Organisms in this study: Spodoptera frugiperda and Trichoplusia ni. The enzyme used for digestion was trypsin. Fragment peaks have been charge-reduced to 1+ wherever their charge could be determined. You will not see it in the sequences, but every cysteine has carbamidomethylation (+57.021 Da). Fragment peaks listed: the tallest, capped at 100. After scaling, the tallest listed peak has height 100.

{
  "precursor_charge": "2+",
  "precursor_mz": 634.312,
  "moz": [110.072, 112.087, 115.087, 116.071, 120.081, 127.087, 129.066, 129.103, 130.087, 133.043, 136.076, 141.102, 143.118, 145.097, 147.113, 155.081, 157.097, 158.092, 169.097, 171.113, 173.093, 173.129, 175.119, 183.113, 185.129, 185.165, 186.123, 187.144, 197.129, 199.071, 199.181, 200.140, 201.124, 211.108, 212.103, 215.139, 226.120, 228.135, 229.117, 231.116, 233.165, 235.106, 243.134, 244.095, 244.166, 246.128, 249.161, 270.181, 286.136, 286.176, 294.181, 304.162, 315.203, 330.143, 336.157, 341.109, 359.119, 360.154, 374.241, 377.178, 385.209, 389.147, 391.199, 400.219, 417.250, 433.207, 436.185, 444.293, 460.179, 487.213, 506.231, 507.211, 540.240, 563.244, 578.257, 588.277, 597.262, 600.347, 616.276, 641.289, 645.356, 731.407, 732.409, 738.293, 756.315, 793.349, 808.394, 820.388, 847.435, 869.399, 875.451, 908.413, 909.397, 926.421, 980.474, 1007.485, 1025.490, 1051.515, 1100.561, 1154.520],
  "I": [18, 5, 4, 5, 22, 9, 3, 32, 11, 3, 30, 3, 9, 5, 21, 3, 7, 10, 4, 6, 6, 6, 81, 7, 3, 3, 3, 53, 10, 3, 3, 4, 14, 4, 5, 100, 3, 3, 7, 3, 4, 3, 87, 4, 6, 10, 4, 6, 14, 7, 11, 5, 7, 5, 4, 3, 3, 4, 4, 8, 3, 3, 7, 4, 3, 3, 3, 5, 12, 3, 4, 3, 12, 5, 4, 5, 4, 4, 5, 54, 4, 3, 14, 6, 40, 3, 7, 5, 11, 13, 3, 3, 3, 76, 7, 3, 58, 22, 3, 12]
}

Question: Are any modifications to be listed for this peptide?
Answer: No reportable modification.

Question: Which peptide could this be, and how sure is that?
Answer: LEVGLDTYSDR
Confidence: firm

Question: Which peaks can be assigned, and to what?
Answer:
mz,ion
112.087,imm(R-NH3)
129.103,VG-CO internal
136.076,imm(Y)
143.118,GL-CO internal
157.097,VG internal
158.092,y1-NH3
171.113,GL internal
175.119,y1
201.124,EV-CO internal
211.108,EV-H2O internal
215.139,a2
229.117,EV internal
243.134,b2
270.181,VGL internal
360.154,y3-NH3
377.178,y3
385.209,VGLD internal
540.240,y4
641.289,y5
756.315,y6
869.399,y7
908.413,y8-H2O
909.397,y8-NH3
926.421,y8
1007.485,y9-H2O
1025.490,y9

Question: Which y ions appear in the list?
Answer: y1, y3, y4, y5, y6, y7, y8 and y9.